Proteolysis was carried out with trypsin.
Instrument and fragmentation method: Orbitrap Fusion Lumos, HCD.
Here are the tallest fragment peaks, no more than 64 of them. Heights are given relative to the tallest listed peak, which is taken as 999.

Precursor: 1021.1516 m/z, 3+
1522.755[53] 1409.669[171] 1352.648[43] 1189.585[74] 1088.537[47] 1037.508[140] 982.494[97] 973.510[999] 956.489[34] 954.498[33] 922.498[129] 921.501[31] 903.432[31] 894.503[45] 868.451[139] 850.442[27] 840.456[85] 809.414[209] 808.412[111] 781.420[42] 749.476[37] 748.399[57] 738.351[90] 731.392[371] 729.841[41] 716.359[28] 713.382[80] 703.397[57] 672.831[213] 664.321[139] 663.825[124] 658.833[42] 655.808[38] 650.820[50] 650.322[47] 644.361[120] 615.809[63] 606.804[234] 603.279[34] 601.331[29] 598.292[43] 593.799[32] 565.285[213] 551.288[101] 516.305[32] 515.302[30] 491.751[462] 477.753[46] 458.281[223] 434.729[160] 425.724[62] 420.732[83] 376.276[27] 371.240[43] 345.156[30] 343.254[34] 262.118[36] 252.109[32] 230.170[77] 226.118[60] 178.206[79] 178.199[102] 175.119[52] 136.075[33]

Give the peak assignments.
175.119 y1+ +R, 1037.508 y8+, 343.254 b1+ +(tmt)-L, 458.281 b2+ +D, 644.361 b3+ +W, 731.392 b4+ +S, 868.451 b5+ +H, 434.729 b5++, 982.494 b6+ +N, 491.751 b6++, 565.285 b7++ +F, 615.809 b8++ +T, 672.831 b9++ +N, 738.351 b10++ +M, 371.240 y3-CH4SO+, 601.331 y5-CH4SO+, 748.399 y6-CH4SO+, 973.510 y8-CH4SO+, 1088.537 y9-CH4SO+, 1189.585 y10-CH4SO+, 1352.648 y11-CH4SO+, 1409.669 y12-CH4SO+, 1522.755 y13-CH4SO+, 713.382 b4-H2O+, 850.442 b5-H2O+, 425.724 b5-H2O++, 606.804 b8-H2O++, 663.825 b9-H2O++, 664.321 b9-NH3++, 729.841 b10-NH3++, 703.397 a4+, 840.456 a5+, 954.498 a6+, 226.118 int. PQ, 252.109 int. HN, 262.118 int. NF, 603.279 int. PQFTE, 716.359 int. PQFTEL, 136.075 Imm-Y, 230.170 cleaved tag

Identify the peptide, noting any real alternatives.
* (tmt)-LDWSHNFTNMLGYTDPQFTELM(ox)R [99%]

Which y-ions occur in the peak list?
y1 and y8.

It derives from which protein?
Citrate synthase, mitochondrial (Cs, Q9CZU6), residues 234 to 256 (not unique: other genes encoding it, 1).